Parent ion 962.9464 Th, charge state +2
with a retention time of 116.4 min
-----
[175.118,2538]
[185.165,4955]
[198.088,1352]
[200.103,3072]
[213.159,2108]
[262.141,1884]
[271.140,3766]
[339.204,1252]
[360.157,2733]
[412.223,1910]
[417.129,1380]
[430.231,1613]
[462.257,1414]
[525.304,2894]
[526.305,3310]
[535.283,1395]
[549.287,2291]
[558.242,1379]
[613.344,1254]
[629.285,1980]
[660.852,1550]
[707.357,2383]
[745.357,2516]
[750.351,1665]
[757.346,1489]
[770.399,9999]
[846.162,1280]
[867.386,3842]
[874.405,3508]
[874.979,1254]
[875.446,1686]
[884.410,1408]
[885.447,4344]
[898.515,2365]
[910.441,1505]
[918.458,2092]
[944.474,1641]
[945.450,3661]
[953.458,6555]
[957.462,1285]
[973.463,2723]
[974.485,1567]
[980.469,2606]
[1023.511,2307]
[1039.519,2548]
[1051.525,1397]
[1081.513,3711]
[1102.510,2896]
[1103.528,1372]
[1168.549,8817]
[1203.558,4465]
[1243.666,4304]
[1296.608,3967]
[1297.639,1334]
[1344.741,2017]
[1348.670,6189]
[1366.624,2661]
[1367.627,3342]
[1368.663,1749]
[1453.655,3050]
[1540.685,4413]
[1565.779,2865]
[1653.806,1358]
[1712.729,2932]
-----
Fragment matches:
m/z 185.165: a2
m/z 213.159: b2
m/z 262.141: y2
m/z 430.231: internal-QSTL
m/z 462.257: y4
m/z 549.287: y5
m/z 558.242: b5
m/z 629.285: b6
m/z 707.357: y7
m/z 867.386: y8
m/z 980.469: y9
m/z 1081.513: y10
m/z 1168.549: y11
m/z 1296.608: y12
m/z 1712.729: y16
Leading candidate: VIDDDAQSTLC[+57.0215]SASTVDK, very strong, 99%
Modified residues: carbamidomethylation on C11
Elemental formula: C77H129N21O34S
Error: +2.6 ppm
Share of listed intensity explained: 26%
Bond coverage: 11 of 17
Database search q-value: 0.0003

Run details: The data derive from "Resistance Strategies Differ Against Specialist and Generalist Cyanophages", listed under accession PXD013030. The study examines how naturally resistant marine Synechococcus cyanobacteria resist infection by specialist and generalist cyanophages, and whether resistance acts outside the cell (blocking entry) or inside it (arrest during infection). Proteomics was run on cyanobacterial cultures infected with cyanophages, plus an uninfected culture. Conditions of this sample: organism: Synechococcus; treatment: cyanophage infection. For digestion, trypsin was used. Which instrument and fragmentation? Q Exactive and HCD.